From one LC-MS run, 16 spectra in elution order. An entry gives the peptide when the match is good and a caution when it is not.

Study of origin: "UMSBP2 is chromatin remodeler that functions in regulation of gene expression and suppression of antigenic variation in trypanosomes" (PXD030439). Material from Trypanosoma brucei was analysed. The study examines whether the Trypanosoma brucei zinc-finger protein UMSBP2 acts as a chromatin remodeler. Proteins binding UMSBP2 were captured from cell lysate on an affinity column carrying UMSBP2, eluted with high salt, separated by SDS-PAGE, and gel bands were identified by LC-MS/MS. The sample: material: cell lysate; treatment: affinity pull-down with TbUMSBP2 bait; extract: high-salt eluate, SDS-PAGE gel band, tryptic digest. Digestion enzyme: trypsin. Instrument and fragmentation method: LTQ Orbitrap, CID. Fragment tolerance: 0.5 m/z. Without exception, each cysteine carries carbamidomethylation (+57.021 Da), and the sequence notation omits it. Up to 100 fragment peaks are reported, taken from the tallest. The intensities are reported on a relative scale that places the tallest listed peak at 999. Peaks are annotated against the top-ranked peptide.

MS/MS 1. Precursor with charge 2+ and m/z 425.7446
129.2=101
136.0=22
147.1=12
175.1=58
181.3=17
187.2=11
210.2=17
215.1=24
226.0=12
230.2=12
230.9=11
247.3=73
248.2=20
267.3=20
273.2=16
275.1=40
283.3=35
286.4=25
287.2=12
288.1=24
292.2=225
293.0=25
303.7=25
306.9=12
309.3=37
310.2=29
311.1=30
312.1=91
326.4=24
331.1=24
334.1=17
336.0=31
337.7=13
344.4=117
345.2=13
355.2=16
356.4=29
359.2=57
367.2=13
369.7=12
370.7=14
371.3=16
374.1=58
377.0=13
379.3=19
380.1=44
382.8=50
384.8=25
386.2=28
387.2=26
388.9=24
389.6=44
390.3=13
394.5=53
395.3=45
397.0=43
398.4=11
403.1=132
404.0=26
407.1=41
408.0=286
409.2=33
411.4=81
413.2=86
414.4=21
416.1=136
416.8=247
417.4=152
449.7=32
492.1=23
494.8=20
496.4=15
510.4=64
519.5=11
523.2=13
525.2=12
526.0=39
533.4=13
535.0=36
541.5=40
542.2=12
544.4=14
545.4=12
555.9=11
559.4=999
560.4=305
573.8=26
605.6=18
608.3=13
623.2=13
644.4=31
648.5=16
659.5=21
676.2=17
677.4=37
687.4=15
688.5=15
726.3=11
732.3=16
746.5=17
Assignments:
* 175.1 = y1
* 275.1 = b2-17
* 288.1 = y2
* 292.2 = b2
* 344.4 = y6^2
* 359.2 = y3
* 403.1 = b3-18
* 404.0 = b3-18+i
* 413.2 = y4-17
* 414.4 = y4-17+i
* 416.8 = prec-18^2
* 492.1 = b4
* 559.4 = y5
* 560.4 = y5+i
What it could be:
1. YKEAAIR - 55%

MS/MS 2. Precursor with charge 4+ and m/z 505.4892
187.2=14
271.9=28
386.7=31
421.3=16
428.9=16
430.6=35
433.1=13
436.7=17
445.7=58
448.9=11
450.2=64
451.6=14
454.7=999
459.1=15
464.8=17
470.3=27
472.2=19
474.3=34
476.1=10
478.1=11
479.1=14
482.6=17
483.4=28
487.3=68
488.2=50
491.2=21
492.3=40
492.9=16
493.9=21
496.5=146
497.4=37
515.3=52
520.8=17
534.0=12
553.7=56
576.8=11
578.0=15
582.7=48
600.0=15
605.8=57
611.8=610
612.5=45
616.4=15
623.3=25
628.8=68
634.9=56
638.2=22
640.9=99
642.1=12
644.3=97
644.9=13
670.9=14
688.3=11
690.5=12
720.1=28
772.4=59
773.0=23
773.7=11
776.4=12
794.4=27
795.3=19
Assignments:
* 611.8 = y20^3
* 623.3 = y6-17
* 640.9 = y21^3
* 772.4 = y17^2
What it could be:
1. VSSSDPSAGPHDGGAGAAHSVR - 90%
Calculated mass: 2017.9202 Da
Source protein: Uncharacterized protein (Tb05.1P6.770, Q57ZP7)

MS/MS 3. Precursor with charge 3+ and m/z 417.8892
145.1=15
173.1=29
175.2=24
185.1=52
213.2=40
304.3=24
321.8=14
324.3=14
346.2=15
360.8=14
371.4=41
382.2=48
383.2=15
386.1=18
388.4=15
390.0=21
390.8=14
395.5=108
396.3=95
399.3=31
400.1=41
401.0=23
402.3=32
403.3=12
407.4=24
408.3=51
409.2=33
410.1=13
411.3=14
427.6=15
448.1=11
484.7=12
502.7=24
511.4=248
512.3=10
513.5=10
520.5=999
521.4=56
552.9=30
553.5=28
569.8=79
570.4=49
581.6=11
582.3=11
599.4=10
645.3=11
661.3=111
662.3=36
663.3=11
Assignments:
* 213.2 = b2
* 511.4 = y9-18^2
* 520.5 = y9^2
* 569.8 = y10^2
What it could be:
1. IVADHYHATPK - 95%
Calculated mass: 1250.6408 Da
Source protein: Peptidase M20/M25/M40, putative (Tb06.28F21.350, Q581E8)

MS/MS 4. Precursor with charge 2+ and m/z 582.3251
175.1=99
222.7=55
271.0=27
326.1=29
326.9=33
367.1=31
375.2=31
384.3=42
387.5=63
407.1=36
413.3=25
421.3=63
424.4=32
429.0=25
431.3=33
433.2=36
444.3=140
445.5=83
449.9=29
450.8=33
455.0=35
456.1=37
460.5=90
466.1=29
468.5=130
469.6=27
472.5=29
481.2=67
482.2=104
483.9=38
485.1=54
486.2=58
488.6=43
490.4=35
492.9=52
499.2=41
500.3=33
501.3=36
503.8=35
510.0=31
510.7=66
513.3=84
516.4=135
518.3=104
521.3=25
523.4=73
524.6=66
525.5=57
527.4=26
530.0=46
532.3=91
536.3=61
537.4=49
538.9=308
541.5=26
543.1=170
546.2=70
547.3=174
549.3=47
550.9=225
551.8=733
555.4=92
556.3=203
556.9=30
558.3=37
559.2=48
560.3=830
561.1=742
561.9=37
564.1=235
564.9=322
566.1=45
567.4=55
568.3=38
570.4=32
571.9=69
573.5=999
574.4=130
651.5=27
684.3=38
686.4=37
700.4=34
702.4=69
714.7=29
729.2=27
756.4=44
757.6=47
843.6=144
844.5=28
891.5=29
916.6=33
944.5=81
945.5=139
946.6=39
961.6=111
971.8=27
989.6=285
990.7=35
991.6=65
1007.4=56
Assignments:
* 175.1 = y1 or a2
* 444.3 = y3
* 532.3 = y9^2
* 555.4 = y4-18
* 556.3 = y4-17
* 686.4 = y5
* 702.4 = b7-18
* 843.6 = y7-17
* 844.5 = y7-17+i
* 944.5 = y8-17
* 961.6 = y8
* 989.6 = b9
* 990.7 = b9+i
What it could be:
1. TTTSSLELRR - 95%
Calculated mass: 1162.6306 Da
Source protein: MYND-type domain-containing protein (Tb07.21H15.320, Q57XS7)

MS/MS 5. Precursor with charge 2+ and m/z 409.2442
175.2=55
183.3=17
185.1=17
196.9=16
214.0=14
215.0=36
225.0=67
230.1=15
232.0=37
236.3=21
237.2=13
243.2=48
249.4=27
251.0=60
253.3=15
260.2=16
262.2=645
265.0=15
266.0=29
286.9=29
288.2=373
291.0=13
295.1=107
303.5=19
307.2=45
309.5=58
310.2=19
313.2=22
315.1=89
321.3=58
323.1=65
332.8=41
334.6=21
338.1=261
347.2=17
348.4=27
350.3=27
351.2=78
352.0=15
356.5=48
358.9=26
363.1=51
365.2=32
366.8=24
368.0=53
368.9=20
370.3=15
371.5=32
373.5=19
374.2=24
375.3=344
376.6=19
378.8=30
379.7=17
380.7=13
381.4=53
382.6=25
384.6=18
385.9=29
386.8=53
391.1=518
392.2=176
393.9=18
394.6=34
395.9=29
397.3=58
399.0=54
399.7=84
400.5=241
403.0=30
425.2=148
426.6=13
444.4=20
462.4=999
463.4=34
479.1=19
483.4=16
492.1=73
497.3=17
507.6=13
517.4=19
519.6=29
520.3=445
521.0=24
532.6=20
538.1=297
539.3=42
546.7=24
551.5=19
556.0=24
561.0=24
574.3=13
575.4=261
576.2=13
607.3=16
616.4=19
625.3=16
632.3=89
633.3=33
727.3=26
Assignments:
* 175.2 = y1
* 243.2 = b2
* 262.2 = y2
* 288.2 = y5^2
* 375.3 = y3
* 400.5 = prec-18^2
* 425.2 = b4-18
* 444.4 = y4-18
* 462.4 = y4
* 463.4 = y4+i
* 575.4 = y5
* 576.2 = y5+i
What it could be:
1. EIISLSR - 70%

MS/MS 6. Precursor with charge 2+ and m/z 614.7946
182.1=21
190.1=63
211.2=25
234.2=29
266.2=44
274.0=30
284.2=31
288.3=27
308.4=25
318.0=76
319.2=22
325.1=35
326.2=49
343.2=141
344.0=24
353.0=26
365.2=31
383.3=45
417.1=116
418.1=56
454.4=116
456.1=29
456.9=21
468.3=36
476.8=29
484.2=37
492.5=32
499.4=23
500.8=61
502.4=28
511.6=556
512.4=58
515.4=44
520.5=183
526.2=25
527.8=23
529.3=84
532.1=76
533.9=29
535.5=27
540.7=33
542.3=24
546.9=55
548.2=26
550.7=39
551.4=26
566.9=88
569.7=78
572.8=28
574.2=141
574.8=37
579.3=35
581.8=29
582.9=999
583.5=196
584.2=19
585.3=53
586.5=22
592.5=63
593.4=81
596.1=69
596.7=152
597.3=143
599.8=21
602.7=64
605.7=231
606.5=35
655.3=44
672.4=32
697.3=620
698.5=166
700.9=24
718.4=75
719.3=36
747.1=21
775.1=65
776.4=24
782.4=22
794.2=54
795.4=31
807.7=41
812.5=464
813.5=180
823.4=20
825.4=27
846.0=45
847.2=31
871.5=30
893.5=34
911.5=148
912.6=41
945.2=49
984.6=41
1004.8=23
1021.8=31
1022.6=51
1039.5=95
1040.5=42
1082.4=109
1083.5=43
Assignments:
* 190.1 = b1
* 284.2 = y2
* 318.0 = b2
* 365.2 = y3-18
* 383.3 = y3
* 417.1 = b3
* 454.4 = y4
* 511.6 = y5 or y9-18^2
* 520.5 = y9^2
* 532.1 = b4
* 605.7 = prec-18^2
* 697.3 = y6
* 698.5 = y6+i
* 718.4 = b5
* 719.3 = b5+i
* 775.1 = b6
* 812.5 = y7
* 813.5 = y7+i
* 893.5 = y8-18
* 911.5 = y8
* 912.6 = y8+i
* 1039.5 = y9
* 1040.5 = y9+i
* 1082.4 = b9
* 1083.5 = b9+i
What it could be:
1. (+42.01)-M(+15.99)QVDWGAVHK - 99%
Calculated mass: 1227.5706 Da
Source protein: Peptidase M20/M25/M40, putative (Tb06.28F21.350, Q581E8)

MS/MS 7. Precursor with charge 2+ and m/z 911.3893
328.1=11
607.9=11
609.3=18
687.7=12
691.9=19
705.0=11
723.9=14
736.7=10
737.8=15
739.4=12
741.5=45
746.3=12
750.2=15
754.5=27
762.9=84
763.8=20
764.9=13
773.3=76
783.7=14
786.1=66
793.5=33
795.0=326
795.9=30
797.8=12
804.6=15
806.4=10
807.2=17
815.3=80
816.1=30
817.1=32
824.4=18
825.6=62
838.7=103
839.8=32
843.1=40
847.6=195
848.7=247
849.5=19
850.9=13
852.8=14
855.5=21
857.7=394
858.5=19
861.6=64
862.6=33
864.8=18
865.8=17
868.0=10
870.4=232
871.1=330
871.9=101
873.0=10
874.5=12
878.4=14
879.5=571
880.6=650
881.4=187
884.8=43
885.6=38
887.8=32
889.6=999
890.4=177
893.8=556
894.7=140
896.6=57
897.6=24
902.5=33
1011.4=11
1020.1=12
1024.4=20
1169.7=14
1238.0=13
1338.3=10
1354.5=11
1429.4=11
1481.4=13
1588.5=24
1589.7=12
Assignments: no ion series assigned
What it could be: no confident match

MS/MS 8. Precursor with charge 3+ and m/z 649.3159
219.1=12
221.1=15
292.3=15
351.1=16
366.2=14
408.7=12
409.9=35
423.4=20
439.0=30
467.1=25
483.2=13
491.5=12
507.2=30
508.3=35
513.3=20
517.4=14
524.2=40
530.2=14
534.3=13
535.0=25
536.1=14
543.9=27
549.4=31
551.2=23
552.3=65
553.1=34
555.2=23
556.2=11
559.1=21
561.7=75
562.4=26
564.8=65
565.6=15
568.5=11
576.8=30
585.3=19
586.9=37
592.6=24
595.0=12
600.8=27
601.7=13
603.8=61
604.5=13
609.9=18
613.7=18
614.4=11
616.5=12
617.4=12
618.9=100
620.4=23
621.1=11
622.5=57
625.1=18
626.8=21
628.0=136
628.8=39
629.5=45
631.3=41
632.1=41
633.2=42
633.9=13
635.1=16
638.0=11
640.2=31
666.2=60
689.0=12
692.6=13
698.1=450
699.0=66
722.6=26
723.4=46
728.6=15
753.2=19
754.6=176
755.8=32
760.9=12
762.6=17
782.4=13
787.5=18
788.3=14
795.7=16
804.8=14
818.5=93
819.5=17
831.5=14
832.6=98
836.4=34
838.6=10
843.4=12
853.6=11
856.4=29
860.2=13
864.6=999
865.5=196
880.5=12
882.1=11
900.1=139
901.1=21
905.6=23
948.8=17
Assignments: no ion series assigned
What it could be: none found

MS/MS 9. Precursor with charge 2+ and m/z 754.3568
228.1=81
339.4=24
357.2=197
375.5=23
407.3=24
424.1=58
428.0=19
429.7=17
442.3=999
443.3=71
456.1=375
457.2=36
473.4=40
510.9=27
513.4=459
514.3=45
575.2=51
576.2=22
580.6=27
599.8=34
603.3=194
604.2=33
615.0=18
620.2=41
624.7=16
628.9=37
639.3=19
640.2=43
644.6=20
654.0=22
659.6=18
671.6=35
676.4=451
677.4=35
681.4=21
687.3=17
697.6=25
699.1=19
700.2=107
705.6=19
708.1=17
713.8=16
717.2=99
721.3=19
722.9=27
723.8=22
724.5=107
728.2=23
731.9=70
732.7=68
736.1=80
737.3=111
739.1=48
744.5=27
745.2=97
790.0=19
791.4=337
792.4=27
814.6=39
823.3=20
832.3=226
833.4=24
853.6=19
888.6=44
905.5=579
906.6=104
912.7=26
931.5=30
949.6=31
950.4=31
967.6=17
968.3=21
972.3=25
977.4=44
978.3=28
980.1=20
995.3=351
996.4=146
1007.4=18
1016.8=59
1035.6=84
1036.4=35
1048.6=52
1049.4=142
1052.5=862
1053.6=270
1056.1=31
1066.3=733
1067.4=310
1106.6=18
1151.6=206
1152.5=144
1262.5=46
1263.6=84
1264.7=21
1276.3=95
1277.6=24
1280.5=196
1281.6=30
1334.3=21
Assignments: no ion series assigned
What it could be: unknown

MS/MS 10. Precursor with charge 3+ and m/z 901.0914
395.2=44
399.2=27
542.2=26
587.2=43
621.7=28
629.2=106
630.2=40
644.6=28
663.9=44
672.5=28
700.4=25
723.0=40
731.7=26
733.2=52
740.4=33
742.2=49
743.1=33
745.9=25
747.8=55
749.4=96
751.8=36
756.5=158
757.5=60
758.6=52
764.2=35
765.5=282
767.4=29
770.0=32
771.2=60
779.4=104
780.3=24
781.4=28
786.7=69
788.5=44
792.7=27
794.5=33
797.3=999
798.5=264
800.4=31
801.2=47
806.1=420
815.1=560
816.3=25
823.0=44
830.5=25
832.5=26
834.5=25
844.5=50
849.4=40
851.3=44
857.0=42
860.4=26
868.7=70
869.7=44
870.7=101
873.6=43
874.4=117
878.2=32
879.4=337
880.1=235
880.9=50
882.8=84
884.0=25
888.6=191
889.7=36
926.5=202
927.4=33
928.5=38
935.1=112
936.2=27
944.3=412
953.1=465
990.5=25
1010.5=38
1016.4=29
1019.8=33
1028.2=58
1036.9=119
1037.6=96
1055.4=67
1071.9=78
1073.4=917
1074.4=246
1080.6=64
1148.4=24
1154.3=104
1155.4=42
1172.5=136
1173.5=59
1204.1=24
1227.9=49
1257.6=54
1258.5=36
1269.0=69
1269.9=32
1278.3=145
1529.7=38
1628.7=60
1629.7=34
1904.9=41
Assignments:
* 395.2 = y3
* 399.2 = y7^2
* 542.2 = y4
* 629.2 = y5 or b5
* 700.4 = y6
* 723.0 = y13^2
* 756.5 = b14-18^2
* 765.5 = b14^2
* 779.4 = y14^2 or y7-18
* 797.3 = y7
* 798.5 = y7+i
* 806.1 = b15-18^2
* 815.1 = b15^2
* 879.4 = b16-18^2
* 888.6 = b16^2
* 926.5 = y8
* 927.4 = y8+i
* 944.3 = b17-18^2 or b17-17^2
* 953.1 = b17^2
* 1036.9 = y19^2 or b19^2
* 1055.4 = y9-18
* 1073.4 = y9
* 1074.4 = y9+i
* 1080.6 = b20^2
* 1154.3 = b21^2
* 1172.5 = y10
* 1173.5 = y10+i
* 1257.6 = b11
* 1258.5 = b11+i
* 1278.3 = b23^2
* 1529.7 = b14
* 1628.7 = b15
* 1629.7 = b15+i
* 1904.9 = b17
What it could be:
1. AYHEQLSVSEISNAVFEPASM(+15.99)M(+15.99)TK - 99%
Calculated mass: 2700.2411 Da
Source protein: Tubulin alpha chain (TB927.1.2340, Q4GYY5)

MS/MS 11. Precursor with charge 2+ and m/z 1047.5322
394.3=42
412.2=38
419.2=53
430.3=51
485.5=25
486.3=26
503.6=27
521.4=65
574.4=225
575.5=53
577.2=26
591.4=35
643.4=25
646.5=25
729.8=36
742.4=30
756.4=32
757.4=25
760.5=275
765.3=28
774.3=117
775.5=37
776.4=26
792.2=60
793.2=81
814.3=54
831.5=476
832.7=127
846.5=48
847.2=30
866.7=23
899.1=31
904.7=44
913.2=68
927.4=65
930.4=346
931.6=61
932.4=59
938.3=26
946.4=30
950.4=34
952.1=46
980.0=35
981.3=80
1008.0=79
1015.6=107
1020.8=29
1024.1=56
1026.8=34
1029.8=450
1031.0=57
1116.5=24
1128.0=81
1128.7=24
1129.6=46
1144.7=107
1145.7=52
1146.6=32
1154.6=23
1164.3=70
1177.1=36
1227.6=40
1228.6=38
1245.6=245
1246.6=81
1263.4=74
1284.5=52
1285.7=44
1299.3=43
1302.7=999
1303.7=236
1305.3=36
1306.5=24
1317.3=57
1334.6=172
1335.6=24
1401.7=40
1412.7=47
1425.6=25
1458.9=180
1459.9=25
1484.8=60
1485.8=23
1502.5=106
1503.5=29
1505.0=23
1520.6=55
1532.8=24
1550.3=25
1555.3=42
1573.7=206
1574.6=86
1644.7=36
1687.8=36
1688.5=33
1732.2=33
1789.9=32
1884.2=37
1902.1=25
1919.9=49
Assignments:
* 486.3 = y4-17
* 574.4 = y5
* 575.5 = y5+i
* 742.4 = y7-18
* 760.5 = y7
* 774.3 = b8-18
* 831.5 = y8
* 832.7 = y8+i
* 930.4 = y9 or y19^2
* 950.4 = b10
* 1029.8 = y10
* 1031.0 = y10+i
* 1144.7 = y11
* 1145.7 = y11+i
* 1227.6 = y12-18
* 1245.6 = y12 or b13-18
* 1263.4 = b13
* 1302.7 = y13
* 1303.7 = y13+i
* 1334.6 = b14
* 1335.6 = b14+i
* 1401.7 = y14
* 1458.9 = y15
* 1459.9 = y15+i
* 1520.6 = b16
* 1573.7 = y16 or b17-18
* 1687.8 = b18-18
* 1789.9 = b19-17
* 1919.9 = b20
What it could be:
1. FSQSADGVGTDVVASVANTIR - 99%
Calculated mass: 2093.0389 Da
Source protein: META domain containing protein (Tb05.3C6.230, Q582E3)

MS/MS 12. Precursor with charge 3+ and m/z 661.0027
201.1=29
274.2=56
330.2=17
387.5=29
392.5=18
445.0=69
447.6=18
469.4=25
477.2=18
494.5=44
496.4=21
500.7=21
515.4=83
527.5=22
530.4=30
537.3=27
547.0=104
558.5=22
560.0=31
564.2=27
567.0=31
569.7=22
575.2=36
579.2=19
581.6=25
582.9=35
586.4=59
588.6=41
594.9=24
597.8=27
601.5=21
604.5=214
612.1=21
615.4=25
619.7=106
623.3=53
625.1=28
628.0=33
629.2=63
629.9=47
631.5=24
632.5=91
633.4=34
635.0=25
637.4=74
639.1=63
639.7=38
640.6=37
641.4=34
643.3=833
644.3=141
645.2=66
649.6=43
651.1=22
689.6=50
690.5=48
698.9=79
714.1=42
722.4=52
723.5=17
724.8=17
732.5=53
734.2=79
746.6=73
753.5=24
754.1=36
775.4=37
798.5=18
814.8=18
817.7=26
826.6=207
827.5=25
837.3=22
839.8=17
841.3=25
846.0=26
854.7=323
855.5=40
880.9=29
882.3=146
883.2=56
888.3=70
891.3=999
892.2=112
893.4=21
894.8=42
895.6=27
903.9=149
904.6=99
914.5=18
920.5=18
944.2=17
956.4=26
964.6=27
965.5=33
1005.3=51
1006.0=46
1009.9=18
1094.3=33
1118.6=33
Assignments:
* 201.1 = b2
* 274.2 = y2
* 330.2 = b3
* 515.4 = y4
* 547.0 = b9^2
* 586.4 = y5
* 604.5 = b10^2
* 643.3 = y6
* 644.3 = y6+i
* 826.6 = y14^2
* 854.7 = b15^2
* 882.3 = y15-18^2 or y15-17^2
* 888.3 = y8
* 891.3 = y15^2
* 903.9 = b16^2
What it could be:
1. SIEFKDPFENMGAQLVR - 99%
Calculated mass: 1979.9775 Da
Source protein: Chaperonin HSP60, mitochondrial (HSP60, Q37683)

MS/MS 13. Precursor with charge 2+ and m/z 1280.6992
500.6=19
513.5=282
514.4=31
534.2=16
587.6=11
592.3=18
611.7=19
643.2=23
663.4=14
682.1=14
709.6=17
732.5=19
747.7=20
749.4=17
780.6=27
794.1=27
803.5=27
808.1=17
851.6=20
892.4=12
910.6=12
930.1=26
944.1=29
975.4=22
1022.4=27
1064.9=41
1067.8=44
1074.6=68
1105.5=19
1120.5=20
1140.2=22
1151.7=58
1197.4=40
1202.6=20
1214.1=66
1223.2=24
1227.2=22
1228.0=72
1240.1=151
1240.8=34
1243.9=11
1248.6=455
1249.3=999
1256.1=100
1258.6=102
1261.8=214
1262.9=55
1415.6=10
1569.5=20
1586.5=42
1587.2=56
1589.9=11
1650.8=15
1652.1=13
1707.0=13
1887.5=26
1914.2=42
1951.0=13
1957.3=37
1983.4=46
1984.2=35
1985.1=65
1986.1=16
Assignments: no ion series assigned
What it could be: unidentified

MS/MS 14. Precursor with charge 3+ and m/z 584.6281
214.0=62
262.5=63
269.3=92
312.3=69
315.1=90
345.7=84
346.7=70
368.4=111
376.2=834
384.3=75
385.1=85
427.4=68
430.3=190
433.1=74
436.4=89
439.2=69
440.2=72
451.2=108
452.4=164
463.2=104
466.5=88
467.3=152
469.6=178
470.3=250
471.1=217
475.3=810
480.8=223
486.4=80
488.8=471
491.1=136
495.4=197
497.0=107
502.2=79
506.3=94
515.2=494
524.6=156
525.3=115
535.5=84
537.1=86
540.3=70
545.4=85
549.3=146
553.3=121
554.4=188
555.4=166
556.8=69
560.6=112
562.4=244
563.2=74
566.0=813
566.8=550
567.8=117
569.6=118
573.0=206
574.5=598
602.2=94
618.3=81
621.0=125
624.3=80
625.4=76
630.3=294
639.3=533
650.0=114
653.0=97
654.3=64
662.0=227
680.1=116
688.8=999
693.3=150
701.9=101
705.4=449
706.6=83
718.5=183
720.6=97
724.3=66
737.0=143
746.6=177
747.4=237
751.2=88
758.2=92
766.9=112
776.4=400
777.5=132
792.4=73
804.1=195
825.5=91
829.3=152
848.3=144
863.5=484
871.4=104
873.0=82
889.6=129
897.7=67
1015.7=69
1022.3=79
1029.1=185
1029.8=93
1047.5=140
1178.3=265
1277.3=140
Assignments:
* 376.2 = y3
* 430.3 = b5
* 436.4 = b10-18^2
* 475.3 = y4
* 488.8 = y9^2 or b11^2
* 515.2 = b12-18^2
* 540.3 = b7-18
* 562.4 = y10^2
* 574.5 = y5
* 624.3 = y12-18^2
* 630.3 = b14-18^2
* 639.3 = b14^2
* 662.0 = y13^2
* 688.8 = b15^2
* 705.4 = y6
* 706.6 = y6+i
* 718.5 = y14^2
* 776.4 = y7 or b9
* 863.5 = y8
* 871.4 = b10-18
* 889.6 = b10
* 1047.5 = b12
What it could be:
1. DGSGIGAAFISAMVVNDK - 99%
Calculated mass: 1750.8560 Da
Source protein: Phosphotransferase (Tb10.70.5820, Q38C42)

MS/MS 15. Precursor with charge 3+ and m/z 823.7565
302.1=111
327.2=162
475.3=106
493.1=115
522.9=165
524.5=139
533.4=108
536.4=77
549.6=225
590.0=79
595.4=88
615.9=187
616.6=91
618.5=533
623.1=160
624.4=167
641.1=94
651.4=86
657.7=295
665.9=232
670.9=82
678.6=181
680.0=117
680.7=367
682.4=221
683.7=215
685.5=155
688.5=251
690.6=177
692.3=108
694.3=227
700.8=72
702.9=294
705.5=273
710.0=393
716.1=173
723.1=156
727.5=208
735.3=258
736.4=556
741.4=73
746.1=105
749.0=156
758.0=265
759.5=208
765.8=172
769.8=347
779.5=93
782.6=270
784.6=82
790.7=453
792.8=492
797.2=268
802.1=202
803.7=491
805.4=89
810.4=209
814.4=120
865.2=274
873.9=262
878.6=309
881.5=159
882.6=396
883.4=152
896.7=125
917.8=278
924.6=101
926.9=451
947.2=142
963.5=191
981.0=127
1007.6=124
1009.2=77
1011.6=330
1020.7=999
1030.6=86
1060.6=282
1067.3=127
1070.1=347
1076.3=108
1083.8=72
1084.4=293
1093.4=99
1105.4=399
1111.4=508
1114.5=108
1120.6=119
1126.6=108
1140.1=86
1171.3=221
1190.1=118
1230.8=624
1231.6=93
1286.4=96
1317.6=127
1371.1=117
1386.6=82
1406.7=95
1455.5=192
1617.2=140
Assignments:
* 302.1 = b2
* 615.9 = y12^2
* 618.5 = y6
* 680.0 = y13^2
* 705.5 = y7
* 736.4 = y14^2
* 926.9 = b16^2
* 1011.6 = y19-18^2
* 1020.7 = y10
* 1105.4 = b19^2
* 1230.8 = y12
* 1231.6 = y12+i
What it could be:
1. (+42.01)-MQQPSQQQIQPIDSLSPFLGGK - 90%
Calculated mass: 2468.2370 Da
Source protein: Replication protein A subunit (Tb11.01.0870, Q384B5)

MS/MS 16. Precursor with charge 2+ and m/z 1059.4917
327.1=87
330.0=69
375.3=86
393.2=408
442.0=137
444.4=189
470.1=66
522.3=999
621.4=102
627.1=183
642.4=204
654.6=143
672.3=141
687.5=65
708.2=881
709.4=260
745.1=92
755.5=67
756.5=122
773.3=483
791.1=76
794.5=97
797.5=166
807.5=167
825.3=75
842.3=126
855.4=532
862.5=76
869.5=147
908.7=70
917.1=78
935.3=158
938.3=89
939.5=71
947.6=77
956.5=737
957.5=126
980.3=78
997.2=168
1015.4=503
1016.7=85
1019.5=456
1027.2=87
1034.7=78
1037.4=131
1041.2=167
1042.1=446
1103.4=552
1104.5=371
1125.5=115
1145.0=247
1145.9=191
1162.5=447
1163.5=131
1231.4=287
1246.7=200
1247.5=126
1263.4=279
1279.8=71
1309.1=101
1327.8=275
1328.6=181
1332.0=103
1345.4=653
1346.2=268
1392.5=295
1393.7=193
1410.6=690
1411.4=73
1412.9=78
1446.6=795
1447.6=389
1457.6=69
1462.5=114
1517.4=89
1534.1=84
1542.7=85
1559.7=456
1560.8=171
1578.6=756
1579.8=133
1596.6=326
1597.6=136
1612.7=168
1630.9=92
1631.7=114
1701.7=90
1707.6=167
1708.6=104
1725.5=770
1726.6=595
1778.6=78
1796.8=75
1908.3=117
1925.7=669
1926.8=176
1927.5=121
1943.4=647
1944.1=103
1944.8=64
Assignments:
* 393.2 = y3
* 470.1 = b5-18
* 522.3 = y4
* 621.4 = y5
* 672.3 = b7
* 708.2 = y6
* 709.4 = y6+i
* 755.5 = b8-18
* 773.3 = b8
* 855.4 = y7
* 917.1 = y16^2
* 938.3 = y8-18
* 939.5 = y8-17
* 956.5 = y8
* 957.5 = y8+i
* 1015.4 = b10
* 1103.4 = y9
* 1104.5 = y9+i
* 1162.5 = b11
* 1163.5 = b11+i
* 1231.4 = y10
* 1246.7 = b12-17
* 1247.5 = b12-17+i
* 1263.4 = b12
* 1345.4 = y11
* 1346.2 = y11+i
* 1392.5 = b13-18
* 1410.6 = b13
* 1411.4 = b13+i
* 1446.6 = y12
* 1447.6 = y12+i
* 1542.7 = y13-17
* 1559.7 = y13
* 1560.8 = y13+i
* 1578.6 = b15-18
* 1579.8 = b15-18+i
* 1596.6 = b15
* 1597.6 = b15+i
* 1612.7 = y14-18
* 1630.9 = y14
* 1631.7 = y14+i
* 1701.7 = y15
* 1707.6 = b16-18
* 1708.6 = b16-18+i
What it could be:
1. DVAMAALTNQFTM(+15.99)SVESMR - 99%
Calculated mass: 2116.9591 Da